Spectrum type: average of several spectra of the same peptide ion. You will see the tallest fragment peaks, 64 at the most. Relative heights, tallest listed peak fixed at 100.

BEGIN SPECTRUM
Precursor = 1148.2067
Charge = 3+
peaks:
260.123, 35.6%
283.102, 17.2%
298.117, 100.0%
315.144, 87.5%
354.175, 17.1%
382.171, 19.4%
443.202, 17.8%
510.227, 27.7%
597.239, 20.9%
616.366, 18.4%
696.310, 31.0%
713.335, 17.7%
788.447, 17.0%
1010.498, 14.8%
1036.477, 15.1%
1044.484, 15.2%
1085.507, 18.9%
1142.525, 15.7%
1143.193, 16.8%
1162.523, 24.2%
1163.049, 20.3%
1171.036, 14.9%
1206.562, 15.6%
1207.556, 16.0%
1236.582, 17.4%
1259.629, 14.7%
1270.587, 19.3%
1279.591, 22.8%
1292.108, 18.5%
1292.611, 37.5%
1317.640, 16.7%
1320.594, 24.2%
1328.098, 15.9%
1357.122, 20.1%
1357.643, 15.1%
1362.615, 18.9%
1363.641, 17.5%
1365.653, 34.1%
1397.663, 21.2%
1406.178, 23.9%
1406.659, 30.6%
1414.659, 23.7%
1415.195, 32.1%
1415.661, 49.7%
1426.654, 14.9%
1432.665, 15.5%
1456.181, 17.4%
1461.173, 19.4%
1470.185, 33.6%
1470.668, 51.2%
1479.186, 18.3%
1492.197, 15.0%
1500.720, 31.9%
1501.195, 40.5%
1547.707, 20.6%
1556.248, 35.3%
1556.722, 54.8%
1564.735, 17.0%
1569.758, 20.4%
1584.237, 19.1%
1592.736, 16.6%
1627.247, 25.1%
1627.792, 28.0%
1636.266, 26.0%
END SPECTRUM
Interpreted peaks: 260.123 = y3 | 788.447 = y8 | 1292.108 = y23(2+) | 1365.653 = y24(2+) | 1415.195 = y25(2+) | 1500.720 = y27(2+) | 1564.735 = y28(2+) | 315.144 = b2 | 443.202 = b3 | 713.335 = b6 | 1328.098 = b22(2+) | 1492.197 = b25(2+) | 1357.122 = y24-NH3(2+) | 1406.178 = y25-H2O(2+) | 1406.659 = y25-NH3(2+) | 1556.248 = y28-NH3(2+) | 298.117 = b2-NH3 | 597.239 = b5-NH3 | 696.310 = b6-NH3 | 1426.654 = b24-H2O(2+) | 1627.247 = b28-NH3(2+) | 1142.525 = p-NH3(3+) | 1292.611 = y23(2+)+i | 1357.643 = y24-NH3(2+)+i
Best candidate: WQQGNVFSC(+57.02)SVMHEALHNHYTQKSLSLSPG - strong
Chemical formula: C150H224N44O46S2
Calculated mass: 3441.5983 Da

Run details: MS2 fragmentation method: HCD.